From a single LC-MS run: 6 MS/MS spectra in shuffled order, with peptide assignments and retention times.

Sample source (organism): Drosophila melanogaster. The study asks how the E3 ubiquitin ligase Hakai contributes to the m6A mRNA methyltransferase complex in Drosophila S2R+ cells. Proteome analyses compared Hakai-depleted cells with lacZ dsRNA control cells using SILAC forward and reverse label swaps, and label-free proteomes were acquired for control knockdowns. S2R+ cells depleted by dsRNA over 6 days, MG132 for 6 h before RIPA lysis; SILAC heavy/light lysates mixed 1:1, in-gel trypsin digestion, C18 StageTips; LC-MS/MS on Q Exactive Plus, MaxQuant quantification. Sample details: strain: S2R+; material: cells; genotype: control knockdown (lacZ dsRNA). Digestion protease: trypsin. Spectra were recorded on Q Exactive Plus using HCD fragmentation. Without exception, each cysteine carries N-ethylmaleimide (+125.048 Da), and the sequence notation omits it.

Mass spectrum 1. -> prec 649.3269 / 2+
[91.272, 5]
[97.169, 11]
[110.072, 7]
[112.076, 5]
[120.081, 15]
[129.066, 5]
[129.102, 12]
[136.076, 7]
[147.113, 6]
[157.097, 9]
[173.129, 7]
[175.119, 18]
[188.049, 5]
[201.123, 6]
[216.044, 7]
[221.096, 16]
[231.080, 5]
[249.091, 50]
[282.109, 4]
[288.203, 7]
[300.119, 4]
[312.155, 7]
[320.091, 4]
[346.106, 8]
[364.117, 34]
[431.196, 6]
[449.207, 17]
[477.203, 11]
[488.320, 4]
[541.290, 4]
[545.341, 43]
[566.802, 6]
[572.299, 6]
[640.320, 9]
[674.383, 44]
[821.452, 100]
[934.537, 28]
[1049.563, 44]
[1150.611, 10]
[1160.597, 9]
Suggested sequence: M(ox)TDIFEGSIIR
Est. probability: 0.99
Fragment annotation: 120.081 = imm. F; 173.129 = SI-CO internal; 175.119 = y1; 201.123 = SI internal; 221.096 = a2; 231.080 = b2-H2O; 249.091 = b2; 288.203 = y2; 300.119 = b3-CH4SO; 346.106 = b3-H2O; 364.117 = b3; 449.207 = a4; 477.203 = b4; 488.320 = y4; 545.341 = y5; 566.802 = y10-H2O^2; 640.320 = parent-H2O^2; 674.383 = y6; 821.452 = y7; 934.537 = y8; 1049.563 = y9; 1150.611 = y10
RT (min): 142.6

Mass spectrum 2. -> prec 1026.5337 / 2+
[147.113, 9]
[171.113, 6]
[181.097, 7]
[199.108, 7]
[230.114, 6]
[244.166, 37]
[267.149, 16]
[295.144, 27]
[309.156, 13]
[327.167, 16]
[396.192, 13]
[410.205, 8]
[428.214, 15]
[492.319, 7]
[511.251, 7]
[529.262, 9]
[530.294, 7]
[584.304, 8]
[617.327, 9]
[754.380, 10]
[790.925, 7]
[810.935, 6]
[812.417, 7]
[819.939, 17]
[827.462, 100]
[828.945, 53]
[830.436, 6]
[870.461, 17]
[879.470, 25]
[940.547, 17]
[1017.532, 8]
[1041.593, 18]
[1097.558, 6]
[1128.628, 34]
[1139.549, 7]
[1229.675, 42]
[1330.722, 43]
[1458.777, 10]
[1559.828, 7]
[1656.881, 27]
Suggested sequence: FFTPTQTTSTLPLSSAQPK
Est. probability: 0.99
Fragment annotation: 147.113 = y1; 171.113 = TP-CO internal; 181.097 = TP-H2O internal; 199.108 = TP internal; 230.114 = TQ internal; 244.166 = y2; 267.149 = a2; 295.144 = b2; 309.156 = PTQ-H2O internal; 327.167 = PTQ internal; 396.192 = b3; 428.214 = TPTQ internal; 529.262 = PTQTT internal; 530.294 = y5; 584.304 = PLSSAQ internal; 617.327 = y6; 819.939 = y16-H2O^2; 827.462 = y8; 828.945 = y16^2; 870.461 = y17-H2O^2; 879.470 = y17^2; 940.547 = y9; 1017.532 = parent-H2O^2; 1041.593 = y10; 1128.628 = y11; 1229.675 = y12; 1330.722 = y13; 1458.777 = y14; 1559.828 = y15; 1656.881 = y16
RT (min): 153.4

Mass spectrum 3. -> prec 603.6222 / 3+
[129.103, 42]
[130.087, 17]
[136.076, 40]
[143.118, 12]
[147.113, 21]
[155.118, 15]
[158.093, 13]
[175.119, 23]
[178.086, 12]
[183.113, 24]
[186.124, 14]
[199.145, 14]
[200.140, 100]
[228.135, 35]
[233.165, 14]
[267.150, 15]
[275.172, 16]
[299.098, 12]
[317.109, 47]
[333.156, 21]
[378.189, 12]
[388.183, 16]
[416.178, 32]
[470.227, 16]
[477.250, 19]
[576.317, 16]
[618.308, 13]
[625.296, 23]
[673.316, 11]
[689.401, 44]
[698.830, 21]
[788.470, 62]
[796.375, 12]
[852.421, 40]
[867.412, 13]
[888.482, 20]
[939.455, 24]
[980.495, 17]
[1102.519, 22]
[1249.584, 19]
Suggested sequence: NLNAFFYSPHGDEVAK
Est. probability: 0.99
Fragment annotation: 129.103 = y1-H2O; 130.087 = y1-NH3; 136.076 = imm. Y; 147.113 = y1; 200.140 = a2; 228.135 = b2; 333.156 = NAF internal; 378.189 = y7^2; 470.227 = y9^2; 618.308 = y6; 625.296 = y11^2; 698.830 = y12^2; 852.421 = y8; 939.455 = y9; 1102.519 = y10; 1249.584 = y11
RT (min): 132.9

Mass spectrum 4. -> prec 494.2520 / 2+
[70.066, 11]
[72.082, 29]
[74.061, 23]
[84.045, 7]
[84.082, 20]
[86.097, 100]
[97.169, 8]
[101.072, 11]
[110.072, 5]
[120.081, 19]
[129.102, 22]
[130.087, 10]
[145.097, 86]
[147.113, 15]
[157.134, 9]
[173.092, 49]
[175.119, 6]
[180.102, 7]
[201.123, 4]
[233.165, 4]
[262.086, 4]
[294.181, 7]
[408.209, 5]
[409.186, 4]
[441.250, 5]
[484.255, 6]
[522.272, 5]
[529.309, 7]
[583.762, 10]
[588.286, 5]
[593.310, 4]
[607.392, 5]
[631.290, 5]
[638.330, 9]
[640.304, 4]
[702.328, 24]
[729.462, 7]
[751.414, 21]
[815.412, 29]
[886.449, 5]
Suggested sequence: TALNM(ox)FFK
Est. probability: 0.99
Fragment annotation: 74.061 = a1; 84.082 = imm. K-NH3; 86.097 = imm. L/I; 120.081 = imm. F; 129.102 = y1-H2O; 130.087 = y1-NH3; 145.097 = a2; 147.113 = y1; 173.092 = b2; 262.086 = NM(ox) internal; 294.181 = y2; 408.209 = y6^2; 441.250 = y3; 588.286 = y4; 638.330 = y5-CH4SO; 702.328 = y5; 751.414 = y6-CH4SO; 815.412 = y6; 886.449 = y7
RT (min): 129.0

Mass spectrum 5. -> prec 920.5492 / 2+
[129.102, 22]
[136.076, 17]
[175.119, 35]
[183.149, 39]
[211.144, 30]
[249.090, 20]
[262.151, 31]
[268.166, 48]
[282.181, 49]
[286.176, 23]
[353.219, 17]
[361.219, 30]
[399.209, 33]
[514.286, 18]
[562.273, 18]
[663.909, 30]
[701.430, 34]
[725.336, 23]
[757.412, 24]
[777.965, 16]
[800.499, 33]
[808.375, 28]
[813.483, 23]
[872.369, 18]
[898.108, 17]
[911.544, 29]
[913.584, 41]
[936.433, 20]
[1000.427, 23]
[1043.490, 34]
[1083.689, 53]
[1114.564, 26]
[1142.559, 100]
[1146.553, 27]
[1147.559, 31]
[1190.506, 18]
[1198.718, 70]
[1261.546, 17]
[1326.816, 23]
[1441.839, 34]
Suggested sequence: LTALDKDGLLVQLVSVR
Est. probability: 0.99
Fragment annotation: 175.119 = y1; 268.166 = b3-H2O; 286.176 = b3; 361.219 = y3; 399.209 = b8-NH3^2; 514.286 = b5; 663.909 = y12^2; 701.430 = y6; 757.412 = b7; 777.965 = y14^2; 800.499 = y7; 813.483 = y15^2; 911.544 = parent-H2O^2; 913.584 = y8; 1083.689 = y10; 1198.718 = y11; 1326.816 = y12; 1441.839 = y13
RT (min): 198.0

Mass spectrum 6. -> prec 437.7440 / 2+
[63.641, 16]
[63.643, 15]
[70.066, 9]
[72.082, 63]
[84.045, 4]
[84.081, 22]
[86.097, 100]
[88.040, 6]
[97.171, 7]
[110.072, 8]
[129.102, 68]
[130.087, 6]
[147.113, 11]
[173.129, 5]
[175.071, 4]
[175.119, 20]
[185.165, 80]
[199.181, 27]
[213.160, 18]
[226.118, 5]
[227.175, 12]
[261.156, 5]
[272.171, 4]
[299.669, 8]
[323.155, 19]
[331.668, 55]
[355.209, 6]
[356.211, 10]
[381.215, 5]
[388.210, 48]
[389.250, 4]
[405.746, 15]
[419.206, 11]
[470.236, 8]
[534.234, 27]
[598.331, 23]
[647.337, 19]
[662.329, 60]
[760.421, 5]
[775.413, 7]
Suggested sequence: VLKDM(ox)PR
Est. probability: 0.99
Fragment annotation: 70.066 = imm. P; 72.082 = imm. V; 84.081 = imm. K-NH3; 86.097 = imm. L/I; 88.040 = imm. D; 175.119 = y1; 185.165 = a2; 213.160 = b2; 272.171 = y2; 299.669 = y5-CH4SO^2; 323.155 = y5-NH3^2; 331.668 = y5^2; 355.209 = y3-CH4SO; 356.211 = y6-CH4SO^2; 388.210 = y6^2; 405.746 = parent-CH4SO^2; 419.206 = y3; 470.236 = y4-CH4SO; 534.234 = y4; 598.331 = y5-CH4SO; 662.329 = y5; 775.413 = y6
RT (min): 15.8